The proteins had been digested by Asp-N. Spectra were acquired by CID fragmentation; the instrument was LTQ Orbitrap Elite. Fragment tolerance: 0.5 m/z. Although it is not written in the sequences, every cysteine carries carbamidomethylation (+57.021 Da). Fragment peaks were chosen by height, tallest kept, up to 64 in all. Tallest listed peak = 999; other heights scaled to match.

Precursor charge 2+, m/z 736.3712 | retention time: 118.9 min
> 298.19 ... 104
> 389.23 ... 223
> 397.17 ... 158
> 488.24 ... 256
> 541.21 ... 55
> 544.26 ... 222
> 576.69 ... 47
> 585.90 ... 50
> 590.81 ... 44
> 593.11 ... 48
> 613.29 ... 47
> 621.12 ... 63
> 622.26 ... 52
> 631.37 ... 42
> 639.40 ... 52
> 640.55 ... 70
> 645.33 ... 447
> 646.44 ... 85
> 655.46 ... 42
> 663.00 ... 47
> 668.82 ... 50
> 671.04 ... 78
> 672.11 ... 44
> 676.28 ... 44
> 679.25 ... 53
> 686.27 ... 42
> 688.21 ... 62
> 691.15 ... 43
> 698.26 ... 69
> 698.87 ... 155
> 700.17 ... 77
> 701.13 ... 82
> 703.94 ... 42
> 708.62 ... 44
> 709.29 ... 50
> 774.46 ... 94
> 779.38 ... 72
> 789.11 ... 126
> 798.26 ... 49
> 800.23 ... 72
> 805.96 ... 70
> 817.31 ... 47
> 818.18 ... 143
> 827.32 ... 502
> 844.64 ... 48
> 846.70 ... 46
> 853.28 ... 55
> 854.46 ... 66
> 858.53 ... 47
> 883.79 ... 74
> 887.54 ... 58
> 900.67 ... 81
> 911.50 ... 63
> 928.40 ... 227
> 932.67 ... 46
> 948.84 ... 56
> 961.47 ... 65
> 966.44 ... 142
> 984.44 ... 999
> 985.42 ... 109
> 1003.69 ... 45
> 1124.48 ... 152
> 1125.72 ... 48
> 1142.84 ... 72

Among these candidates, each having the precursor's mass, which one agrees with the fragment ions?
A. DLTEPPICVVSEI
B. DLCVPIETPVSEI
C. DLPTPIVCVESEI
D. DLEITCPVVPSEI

Pick B, DLCVPIETPVSEI. Matches (b and y ions) = 2 for A, 11 for B, 3 for C and 4 for D.

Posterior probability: 0.99
Peak assignments: b3 = 389.23, b4 = 488.24, y5 = 544.26, y6 = 645.33, y6 M+1 = 646.44, b6 = 698.26, y7 = 774.46, b7 = 827.32, y8 = 887.54, b8 = 928.40, y9-18 = 966.44, y9 = 984.44, y9 M+1 = 985.42, b10 = 1124.48